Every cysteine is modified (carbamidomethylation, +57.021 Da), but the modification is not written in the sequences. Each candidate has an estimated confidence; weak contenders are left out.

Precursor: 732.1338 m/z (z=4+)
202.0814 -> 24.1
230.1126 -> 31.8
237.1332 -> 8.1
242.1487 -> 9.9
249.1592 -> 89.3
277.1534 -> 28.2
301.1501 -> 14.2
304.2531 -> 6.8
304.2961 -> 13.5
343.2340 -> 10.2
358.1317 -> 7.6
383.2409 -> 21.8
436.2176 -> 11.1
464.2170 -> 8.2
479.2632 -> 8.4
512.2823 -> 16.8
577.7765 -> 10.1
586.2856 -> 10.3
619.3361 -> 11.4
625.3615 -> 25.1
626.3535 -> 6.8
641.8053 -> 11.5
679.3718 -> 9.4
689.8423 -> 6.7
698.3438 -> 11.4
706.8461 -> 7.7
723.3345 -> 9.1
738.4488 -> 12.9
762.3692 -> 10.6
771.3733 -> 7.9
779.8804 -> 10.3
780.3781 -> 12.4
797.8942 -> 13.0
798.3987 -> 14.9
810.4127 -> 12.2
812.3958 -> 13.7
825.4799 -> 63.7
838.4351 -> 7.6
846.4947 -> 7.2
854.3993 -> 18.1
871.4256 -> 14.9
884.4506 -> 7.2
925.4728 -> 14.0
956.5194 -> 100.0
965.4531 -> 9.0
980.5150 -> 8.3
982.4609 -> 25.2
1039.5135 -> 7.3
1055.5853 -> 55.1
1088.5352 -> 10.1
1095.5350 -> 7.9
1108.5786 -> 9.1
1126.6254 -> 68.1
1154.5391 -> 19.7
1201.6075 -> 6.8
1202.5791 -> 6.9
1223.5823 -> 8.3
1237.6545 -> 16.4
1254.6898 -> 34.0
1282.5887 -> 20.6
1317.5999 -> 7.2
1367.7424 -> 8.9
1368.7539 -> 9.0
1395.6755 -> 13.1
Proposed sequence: IYSNVPREEINDQLQAVMSLLEHVK (prob. 99%)
Modifications: none | Formula: C128H209N35O41S | Monoisotopic mass: 2924.5066 Da | Matched intensity: 60% | Backbone bonds with an ion: 13 of 24 | Source protein: Transmembrane protein (TGGT1_310790, S7UTU9) | Taxon: Toxoplasma gondii | Neutral mass: 2924.506 Da
Peaks accounted for: 202.0814 [internal SN], 237.1332 [internal HV], 242.1487 [internal QL], 249.1592 [a(2)], 277.1534 [b(2)], 301.1501 [internal SNV], 358.1317 [internal NDQ], 383.2409 [y(3)], 479.2632 [internal LEHV], 512.2823 [y(4)], 619.3361 [y(11)-NH3++], 625.3615 [y(5)], 706.8461 [b(12)-H2O++], 738.4488 [y(6)], 771.3733 [b(13)-NH3++], 779.8804 [b(13)++], 780.3781 [b(13)++ iso1], 825.4799 [y(7)], 956.5194 [y(8)], 1039.5135 [y(18)-H2O++], 1055.5853 [y(9)], 1088.5352 [b(9)], 1126.6254 [y(10)], 1201.6075 [b(10)], 1237.6545 [y(11)-NH3], 1254.6898 [y(11)]

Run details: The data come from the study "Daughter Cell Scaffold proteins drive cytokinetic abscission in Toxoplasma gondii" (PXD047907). Source organism: Toxoplasma gondii GT1. enzyme=trypsin. Note that the instrument was Q Exactive.